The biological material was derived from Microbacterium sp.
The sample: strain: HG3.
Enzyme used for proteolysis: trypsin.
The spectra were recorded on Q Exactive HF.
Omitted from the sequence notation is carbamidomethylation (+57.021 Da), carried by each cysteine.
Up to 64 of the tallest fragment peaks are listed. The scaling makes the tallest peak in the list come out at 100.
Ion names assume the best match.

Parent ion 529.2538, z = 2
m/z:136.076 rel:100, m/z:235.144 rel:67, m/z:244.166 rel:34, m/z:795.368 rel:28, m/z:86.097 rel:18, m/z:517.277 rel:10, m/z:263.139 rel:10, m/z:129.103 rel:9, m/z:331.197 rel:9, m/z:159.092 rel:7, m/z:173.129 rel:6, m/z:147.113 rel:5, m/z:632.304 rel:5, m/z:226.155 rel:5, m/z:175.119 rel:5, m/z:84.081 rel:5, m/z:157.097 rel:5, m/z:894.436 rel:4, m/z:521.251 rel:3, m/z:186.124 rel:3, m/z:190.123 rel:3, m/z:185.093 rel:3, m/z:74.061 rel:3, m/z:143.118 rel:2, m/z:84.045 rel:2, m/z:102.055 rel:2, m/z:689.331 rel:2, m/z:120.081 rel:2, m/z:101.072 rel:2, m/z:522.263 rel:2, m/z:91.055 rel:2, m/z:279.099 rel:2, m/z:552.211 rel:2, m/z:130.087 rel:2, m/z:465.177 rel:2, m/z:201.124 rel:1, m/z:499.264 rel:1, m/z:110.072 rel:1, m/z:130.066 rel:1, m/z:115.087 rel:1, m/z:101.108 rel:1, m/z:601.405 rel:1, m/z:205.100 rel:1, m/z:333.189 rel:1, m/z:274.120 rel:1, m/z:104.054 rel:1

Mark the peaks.
- 147.11: y(1)
- 244.17: y(2)
- 331.20: y(3)
- 517.28: y(4)
- 632.30: y(5)
- 795.37: y(6)
- 894.44: y(7)
- 263.14: b(2)
- 129.10: y(1)-H2O
- 130.09: y(1)-NH3
- 226.16: y(2)-H2O
- 499.26: y(4)-H2O
- 235.14: a(2)
- 157.10: int SP-CO
- 185.09: int SP
- 274.12: int WS
- 279.10: int YD
- 465.18: int YDW
- 552.21: int YDWS
- 84.08: imm. K-NH3
- 101.11: imm. K
- 136.08: imm. Y
- 159.09: imm. W

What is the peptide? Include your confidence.
YVYDWSPK
Match probability: 99%

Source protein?
L,D-transpeptidase (PWF71_04850, A0AAJ5VD39, Microbacterium maritypicum), residues 480 to 487 (shared; other genes: 1).